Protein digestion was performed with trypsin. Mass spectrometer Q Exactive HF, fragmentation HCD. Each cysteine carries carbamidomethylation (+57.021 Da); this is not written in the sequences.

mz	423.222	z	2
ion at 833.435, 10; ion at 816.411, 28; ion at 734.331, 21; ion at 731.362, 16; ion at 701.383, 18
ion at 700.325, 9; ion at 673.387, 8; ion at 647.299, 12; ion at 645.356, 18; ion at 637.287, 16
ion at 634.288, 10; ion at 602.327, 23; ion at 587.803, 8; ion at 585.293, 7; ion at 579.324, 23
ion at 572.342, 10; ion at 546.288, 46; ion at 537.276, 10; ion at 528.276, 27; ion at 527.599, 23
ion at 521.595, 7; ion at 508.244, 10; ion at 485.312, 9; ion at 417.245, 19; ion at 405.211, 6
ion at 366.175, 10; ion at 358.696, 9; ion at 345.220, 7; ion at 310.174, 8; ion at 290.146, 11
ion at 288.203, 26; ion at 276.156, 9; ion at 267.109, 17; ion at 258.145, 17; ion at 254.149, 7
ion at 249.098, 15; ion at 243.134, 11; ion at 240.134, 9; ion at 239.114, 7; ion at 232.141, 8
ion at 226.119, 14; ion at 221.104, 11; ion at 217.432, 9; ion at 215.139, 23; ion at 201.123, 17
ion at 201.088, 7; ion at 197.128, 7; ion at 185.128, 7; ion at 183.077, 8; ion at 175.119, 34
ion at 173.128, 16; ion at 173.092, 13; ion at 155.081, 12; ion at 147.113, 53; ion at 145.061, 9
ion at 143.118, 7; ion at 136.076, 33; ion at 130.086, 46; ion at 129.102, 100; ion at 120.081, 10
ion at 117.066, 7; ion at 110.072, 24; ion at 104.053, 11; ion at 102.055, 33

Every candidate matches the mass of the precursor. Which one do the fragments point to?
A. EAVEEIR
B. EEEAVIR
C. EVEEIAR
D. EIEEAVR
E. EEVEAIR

Option A. b and y ions matched: 7 for A, 3 for B, 2 for C, 4 for D and 3 for E.

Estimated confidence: confident
Fragment matches:
175.119 y1+
288.203 y2+
417.245 y3+
546.288 y4+
645.356 y5+
358.696 y6++
201.088 b2+
528.276 y4-H2O+
183.077 b2-H2O+
102.055 a1+
173.092 a2+